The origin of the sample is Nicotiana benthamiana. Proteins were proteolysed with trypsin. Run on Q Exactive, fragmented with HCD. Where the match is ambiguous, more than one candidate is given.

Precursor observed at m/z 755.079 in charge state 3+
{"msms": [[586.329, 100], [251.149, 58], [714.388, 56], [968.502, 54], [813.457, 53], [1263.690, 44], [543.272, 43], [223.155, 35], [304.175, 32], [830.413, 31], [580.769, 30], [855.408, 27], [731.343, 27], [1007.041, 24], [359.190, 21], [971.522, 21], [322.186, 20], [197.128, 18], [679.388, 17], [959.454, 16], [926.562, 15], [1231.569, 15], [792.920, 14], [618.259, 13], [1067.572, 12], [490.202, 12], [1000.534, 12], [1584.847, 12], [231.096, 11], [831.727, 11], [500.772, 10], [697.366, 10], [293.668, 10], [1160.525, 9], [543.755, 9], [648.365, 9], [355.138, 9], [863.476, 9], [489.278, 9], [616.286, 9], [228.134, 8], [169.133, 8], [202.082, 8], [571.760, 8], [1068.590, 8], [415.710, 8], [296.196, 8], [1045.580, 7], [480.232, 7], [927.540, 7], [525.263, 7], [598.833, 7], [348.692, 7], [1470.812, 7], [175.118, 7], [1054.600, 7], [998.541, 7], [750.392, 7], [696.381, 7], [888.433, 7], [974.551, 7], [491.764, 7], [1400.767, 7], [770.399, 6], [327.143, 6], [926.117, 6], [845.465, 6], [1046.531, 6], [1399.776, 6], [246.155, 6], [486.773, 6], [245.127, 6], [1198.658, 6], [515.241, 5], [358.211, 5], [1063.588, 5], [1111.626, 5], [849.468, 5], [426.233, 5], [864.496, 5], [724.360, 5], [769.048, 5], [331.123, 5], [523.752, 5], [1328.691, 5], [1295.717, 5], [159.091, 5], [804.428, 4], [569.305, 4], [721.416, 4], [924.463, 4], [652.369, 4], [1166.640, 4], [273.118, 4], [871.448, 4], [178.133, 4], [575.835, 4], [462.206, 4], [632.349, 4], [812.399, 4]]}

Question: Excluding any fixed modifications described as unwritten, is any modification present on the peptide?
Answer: No modifications to list.

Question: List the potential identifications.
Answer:
1. HLAPFLPSHPVVPTGGIPSPDK (confidence 0.99)

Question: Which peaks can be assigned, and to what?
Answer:
169.133	int. PV-28
197.128	int. PV
223.155	a2
228.134	int. GGI
245.127	int. PF
251.149	b2
296.196	int. PVV
304.175	b3-18
322.186	b3
358.211	int. PFL
359.190	y3
426.233	int. PTGGI
491.764	b9-18^2+
500.772	b9^2+
525.263	y5-18
543.272	y5
598.833	b11^2+
632.349	y13^2+
648.365	b12^2+
679.388	b6
770.399	y8
792.920	y16^2+
804.428	b16^2+
845.465	b8-18
849.468	y17^2+
863.476	b8
871.448	y9
968.502	y10
971.522	y19^2+
998.541	y20-17^2+
1000.534	b9
1007.041	y20^2+
1063.588	y21^2+
1067.572	y11
1166.640	y12
1263.690	y13
1295.717	b12
1400.767	y14
1584.847	y16